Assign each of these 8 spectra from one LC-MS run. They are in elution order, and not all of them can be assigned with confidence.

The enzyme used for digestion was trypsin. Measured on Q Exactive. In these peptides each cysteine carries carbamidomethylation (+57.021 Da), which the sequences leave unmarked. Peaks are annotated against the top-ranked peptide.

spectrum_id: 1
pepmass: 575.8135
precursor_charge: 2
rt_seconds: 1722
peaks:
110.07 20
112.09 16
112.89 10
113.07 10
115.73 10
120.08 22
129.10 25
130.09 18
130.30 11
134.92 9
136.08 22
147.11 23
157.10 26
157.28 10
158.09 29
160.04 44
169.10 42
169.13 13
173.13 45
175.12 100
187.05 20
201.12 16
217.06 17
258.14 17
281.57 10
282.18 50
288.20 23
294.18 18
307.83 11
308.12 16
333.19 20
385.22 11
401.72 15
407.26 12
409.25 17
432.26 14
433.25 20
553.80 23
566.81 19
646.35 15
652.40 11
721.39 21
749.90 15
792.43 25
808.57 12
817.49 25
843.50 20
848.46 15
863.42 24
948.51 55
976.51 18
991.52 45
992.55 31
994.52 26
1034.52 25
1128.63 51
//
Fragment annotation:
y1: 175.12
y2: 288.20
y7: 843.50
y8: 994.52
b2: 157.10
b3: 308.12
b8: 863.42
b9: 976.51
y1-NH3: 158.09
y3-NH3: 385.22
y9-NH3: 1034.52
a2: 129.10
a9: 948.51
precursor-H2O++: 566.81
immonium R-NH3: 112.09
Peptide call: VGETLNLNLR with a sodium ion in place of a proton (+21.982 Da) (unlocalised) [30%]

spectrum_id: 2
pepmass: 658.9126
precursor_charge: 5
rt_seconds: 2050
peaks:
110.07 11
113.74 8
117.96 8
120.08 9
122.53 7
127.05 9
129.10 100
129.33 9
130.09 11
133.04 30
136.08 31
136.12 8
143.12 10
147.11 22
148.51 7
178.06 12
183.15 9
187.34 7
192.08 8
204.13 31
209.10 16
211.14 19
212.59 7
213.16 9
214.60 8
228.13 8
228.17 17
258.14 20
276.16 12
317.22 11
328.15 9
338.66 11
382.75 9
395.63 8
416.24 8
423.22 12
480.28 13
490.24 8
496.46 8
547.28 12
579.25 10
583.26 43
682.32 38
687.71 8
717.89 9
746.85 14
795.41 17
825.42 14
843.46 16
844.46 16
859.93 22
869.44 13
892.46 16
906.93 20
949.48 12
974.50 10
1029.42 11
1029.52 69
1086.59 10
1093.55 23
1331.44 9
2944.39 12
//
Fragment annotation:
y1: 147.11
y2: 276.16
y3: 423.22
y4: 583.26
y5: 682.32
y6: 795.41
y7: 892.46
y8: 949.48
b2: 228.17
b10: 1093.55
b10++: 547.28
b16++: 825.42
y1-H2O: 129.10
y1-NH3: 130.09
y2-H2O: 258.14
b2-NH3: 211.14
b17-H2O++: 859.93
internal IGG: 228.13
internal PTE: 328.15
immonium H: 110.07
immonium F: 120.08
immonium C(cam): 133.04
Peptide call: VKPTELCAGHLIGGTDSCQGDSGGPLVCFEK with an M+1 precursor [90%]

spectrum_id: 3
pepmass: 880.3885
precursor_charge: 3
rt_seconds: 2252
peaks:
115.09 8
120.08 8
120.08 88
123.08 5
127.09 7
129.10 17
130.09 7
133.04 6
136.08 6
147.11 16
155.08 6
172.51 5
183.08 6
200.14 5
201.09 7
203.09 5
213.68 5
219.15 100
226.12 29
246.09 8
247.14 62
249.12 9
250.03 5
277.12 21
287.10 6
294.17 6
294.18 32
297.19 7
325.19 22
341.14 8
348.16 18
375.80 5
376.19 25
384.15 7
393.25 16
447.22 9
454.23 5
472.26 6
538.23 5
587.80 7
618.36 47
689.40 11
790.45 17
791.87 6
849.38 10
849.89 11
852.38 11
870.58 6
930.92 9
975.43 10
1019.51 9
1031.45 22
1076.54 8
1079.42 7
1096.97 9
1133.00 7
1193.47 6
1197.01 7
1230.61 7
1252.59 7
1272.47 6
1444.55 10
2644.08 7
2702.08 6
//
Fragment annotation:
y1: 147.11
y2: 294.18
y3: 393.25
y5: 618.36
y6: 689.40
y7: 790.45
y10: 1019.51
y11: 1076.54
y13: 1230.61
y17++: 849.38
y18++: 930.92
y20++: 1031.45
y21++: 1096.97
y23++: 1197.01
b2: 247.14
b3: 376.19
b4: 447.22
b9: 1079.42
y1-H2O: 129.10
y1-NH3: 130.09
a2: 219.15
internal GP-CO: 127.09
internal GP: 155.08
internal EA-H2O: 183.08
internal EA: 201.09
internal AM: 203.09
internal PQ: 226.12
internal MN: 246.09
internal FE-CO: 249.12
internal FE: 277.12
internal PQV: 325.19
internal FEA: 348.16
internal PGGGD: 384.15
internal PQVF: 472.26
immonium F: 120.08
immonium C(cam): 133.04
immonium Y: 136.08
y17++ iso1: 849.89
Peptide call: VFEAMNSYDLGCGPGGGDTAPQVFK and a sodium ion in place of a proton (+21.982 Da), position not fixed by the fragments [90%]

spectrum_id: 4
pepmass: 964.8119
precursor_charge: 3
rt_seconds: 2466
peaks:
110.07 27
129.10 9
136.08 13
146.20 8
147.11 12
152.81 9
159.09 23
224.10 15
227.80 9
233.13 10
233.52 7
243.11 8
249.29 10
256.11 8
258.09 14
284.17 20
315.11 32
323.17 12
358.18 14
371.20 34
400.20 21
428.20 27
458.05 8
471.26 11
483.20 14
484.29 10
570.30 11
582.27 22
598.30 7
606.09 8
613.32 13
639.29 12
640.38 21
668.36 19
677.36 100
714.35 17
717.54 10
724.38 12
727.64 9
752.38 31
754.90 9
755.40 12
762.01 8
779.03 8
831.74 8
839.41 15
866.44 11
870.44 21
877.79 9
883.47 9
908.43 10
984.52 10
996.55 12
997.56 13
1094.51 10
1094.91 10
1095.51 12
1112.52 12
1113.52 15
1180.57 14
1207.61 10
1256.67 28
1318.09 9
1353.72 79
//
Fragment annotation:
y1: 147.11
y2: 284.17
y3: 371.20
y4: 484.29
y6: 640.38
y7: 755.40
y8: 883.47
y9: 996.55
y11: 1256.67
y12: 1353.72
y12++: 677.36
b10: 1112.52
y1-H2O: 129.10
y8-NH3: 866.44
y12-H2O++: 668.36
b2-H2O: 256.11
b10-H2O: 1094.51
internal PC: 258.09
internal PCG: 315.11
internal PPQ: 323.17
internal PPY: 358.18
internal GLPC: 428.20
internal LPPY: 471.26
internal PPQC: 483.20
internal PPQCV: 582.27
internal PPQCVG: 639.29
internal PPYIQN[Deamidated]: 714.35
immonium H: 110.07
immonium Y: 136.08
immonium W: 159.09
y9 iso1: 997.56
b10-H2O iso1: 1095.51
b10 iso1: 1113.52
Peptide call: WSSPPQCVGLPCGLPPYIQN[Deamidated]GVISHK [90%]

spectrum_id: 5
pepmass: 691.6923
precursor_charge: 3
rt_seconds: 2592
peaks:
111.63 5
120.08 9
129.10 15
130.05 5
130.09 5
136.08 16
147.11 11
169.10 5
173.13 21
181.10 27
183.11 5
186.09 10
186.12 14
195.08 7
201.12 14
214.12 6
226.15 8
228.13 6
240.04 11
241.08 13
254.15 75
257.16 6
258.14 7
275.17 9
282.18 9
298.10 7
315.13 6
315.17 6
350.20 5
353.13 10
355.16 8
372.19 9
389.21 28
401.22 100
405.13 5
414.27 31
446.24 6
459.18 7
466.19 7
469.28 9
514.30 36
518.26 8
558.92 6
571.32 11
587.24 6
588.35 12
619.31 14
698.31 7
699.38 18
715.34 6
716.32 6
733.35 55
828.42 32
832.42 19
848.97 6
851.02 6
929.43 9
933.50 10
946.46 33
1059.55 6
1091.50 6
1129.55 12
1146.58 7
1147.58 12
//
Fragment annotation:
y1: 147.11
y2: 275.17
y3: 389.21
y4: 518.26
y5: 619.31
y6: 733.35
y7: 832.42
y8: 946.46
y9: 1059.55
y10: 1146.58
b2: 254.15
b3: 401.22
b4: 514.30
b5: 571.32
b6: 699.38
b7: 828.42
y1-H2O: 129.10
y1-NH3: 130.09
y2-H2O: 257.16
y2-NH3: 258.14
y3-NH3: 372.19
y6-H2O: 715.34
y6-NH3: 716.32
y8-NH3: 929.43
y10-NH3: 1129.55
a2: 226.15
internal SL-CO: 173.13
internal SL-H2O: 183.11
internal GQ: 186.09
internal NV-CO: 186.12
internal SL: 201.12
internal NV: 214.12
internal LN: 228.13
internal GQE: 315.13
internal SLN: 315.17
internal FLGQ: 446.24
internal NTEN: 459.18
immonium F: 120.08
Peptide call: [Delta:H(2)C(2)]-INFLGQEVSLNVNTENQK [90%]

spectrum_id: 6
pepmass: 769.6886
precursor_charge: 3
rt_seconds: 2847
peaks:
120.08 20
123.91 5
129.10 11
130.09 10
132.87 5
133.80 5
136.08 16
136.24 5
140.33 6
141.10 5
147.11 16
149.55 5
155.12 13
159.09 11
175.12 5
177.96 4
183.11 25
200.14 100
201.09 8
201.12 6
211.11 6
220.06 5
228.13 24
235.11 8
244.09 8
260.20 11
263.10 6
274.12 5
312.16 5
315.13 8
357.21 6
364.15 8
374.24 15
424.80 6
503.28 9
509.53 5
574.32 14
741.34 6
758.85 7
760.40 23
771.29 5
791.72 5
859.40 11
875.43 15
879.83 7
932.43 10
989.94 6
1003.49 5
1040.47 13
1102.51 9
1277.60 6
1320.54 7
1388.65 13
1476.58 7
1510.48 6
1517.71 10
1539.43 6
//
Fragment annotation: none
Peptide call: no confident match

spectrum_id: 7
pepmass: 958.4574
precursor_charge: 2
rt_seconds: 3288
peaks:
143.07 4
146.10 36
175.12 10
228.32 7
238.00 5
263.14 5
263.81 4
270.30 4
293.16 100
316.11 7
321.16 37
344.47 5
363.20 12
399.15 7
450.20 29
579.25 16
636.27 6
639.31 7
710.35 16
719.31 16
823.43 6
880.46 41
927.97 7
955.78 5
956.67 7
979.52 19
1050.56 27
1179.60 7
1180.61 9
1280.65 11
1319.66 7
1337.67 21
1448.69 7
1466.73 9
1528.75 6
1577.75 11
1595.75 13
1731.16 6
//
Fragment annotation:
y1: 175.12
y3: 363.20
y5: 639.31
y6: 710.35
y7: 823.43
y8: 880.46
y9: 979.52
y10: 1050.56
y11: 1179.60
y12: 1280.65
y13: 1337.67
y14: 1466.73
y15: 1595.75
b2: 321.16
b3: 450.20
b4: 579.25
b5: 636.27
y13-H2O: 1319.66
y14-H2O: 1448.69
y15-H2O: 1577.75
b6-H2O: 719.31
a1: 146.10
a2: 293.16
internal EEG: 316.11
y11 iso1: 1180.61
Peptide call: [Delta:H(2)C(2)]-FFEEGTEAVGLAFESTR [85%]

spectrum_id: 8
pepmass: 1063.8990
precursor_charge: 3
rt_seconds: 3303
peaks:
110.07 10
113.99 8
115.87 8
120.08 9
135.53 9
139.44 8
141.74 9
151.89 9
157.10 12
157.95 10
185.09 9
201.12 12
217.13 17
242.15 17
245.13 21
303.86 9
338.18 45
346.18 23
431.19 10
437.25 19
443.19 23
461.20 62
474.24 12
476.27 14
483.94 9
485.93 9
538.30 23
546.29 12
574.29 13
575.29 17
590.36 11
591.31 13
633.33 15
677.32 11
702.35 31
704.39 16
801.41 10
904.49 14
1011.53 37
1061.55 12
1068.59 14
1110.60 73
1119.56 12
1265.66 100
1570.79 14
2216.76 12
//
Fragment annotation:
y4: 476.27
y6: 704.39
y11: 1265.66
y11++: 633.33
b2: 201.12
b3: 338.18
b4: 437.25
b5: 538.30
b9: 1011.53
b10: 1110.60
b14: 1570.79
internal PS-CO: 157.10
internal PS: 185.09
internal PF-CO: 217.13
internal LQ: 242.15
internal PF: 245.13
internal PTF: 346.18
internal PFTD: 461.20
internal PTFQ: 474.24
internal PFTDL: 574.29
internal PFTDLQ: 702.35
immonium H: 110.07
immonium F: 120.08
Peptide call: SIHVTPTFQVPFTDLQIPSYTLDLSEIK [90%]